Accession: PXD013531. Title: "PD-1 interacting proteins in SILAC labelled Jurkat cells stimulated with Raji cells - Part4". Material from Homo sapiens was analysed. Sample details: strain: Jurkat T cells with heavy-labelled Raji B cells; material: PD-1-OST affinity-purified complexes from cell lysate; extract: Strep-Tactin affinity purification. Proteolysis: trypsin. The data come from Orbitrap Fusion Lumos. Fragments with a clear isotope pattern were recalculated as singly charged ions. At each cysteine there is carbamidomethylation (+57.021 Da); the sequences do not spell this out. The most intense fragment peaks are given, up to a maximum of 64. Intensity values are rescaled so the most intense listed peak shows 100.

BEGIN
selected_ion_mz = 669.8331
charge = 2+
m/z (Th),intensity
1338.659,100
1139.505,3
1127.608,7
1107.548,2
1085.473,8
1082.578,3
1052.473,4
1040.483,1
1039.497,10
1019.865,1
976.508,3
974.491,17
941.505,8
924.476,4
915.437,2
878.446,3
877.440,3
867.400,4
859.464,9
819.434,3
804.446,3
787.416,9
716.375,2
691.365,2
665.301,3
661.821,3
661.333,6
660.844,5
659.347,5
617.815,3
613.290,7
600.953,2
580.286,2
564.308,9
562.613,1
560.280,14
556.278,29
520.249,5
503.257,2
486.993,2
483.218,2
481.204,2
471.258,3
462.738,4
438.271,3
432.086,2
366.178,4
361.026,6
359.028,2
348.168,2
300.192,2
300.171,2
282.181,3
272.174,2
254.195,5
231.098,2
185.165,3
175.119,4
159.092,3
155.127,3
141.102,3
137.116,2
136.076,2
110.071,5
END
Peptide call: LWDHATMTEVK[+8.0142], confident, 99%
Modified residues: a heavy SILAC label on K11 | Precursor error: -1.0 ppm | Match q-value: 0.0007 | Organism: Homo sapiens | Precursor neutral mass: 1337.652 Da | Residues the ladder does not order: T6-E9
Annotated peaks: y1 = 155.127, y2 = 254.195, y6 = 716.375, y7 = 787.416, y8 = 924.476, y8++ = 462.738, y9 = 1039.497, y9++ = 520.249, y10++ = 613.290, b2 = 300.171, b9 = 1085.473, y1-H2O = 137.116, a2 = 272.174, p = 1338.659, immonium H = 110.071, immonium W = 159.092